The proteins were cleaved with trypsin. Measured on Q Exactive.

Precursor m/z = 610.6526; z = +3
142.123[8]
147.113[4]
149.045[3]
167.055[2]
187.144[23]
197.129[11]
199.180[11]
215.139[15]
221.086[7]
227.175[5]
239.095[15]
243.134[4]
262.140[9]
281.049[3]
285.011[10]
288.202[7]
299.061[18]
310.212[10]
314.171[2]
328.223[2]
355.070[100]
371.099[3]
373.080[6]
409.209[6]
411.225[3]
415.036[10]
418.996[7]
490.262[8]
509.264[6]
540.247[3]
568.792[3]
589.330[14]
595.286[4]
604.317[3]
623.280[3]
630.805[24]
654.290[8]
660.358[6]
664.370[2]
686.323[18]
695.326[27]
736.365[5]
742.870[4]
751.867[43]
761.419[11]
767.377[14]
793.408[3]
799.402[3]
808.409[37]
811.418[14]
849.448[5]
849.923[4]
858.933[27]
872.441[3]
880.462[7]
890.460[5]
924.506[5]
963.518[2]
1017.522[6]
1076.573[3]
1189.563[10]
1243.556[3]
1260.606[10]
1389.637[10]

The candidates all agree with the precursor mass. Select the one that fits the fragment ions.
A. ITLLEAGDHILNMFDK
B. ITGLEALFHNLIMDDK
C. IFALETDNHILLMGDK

Answer: A

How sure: 99%
Fragment matches: y1 at 147.113; a2 at 187.144; b2-H2O at 197.129; internal-LL-CO at 199.180; b2 at 215.139; internal-LL at 227.175; internal-LE at 243.134; y2 at 262.140; b3-H2O at 310.212; internal-LEA at 314.171; b3 at 328.223; y3 at 409.209; y8(2+) at 509.264; y4 at 540.247; y10(2+) at 595.286; y11(2+) at 630.805; y5 at 654.290; y12-H2O(2+) at 686.323; y12(2+) at 695.326; y13-H2O(2+) at 742.870; y13(2+) at 751.867; y6 at 767.377; y14-H2O(2+) at 799.402; y14(2+) at 808.409; y15-H2O(2+) at 849.923; y15(2+) at 858.933; y7 at 880.462; y8 at 1017.522; y10 at 1189.563; y11 at 1260.606; y12 at 1389.637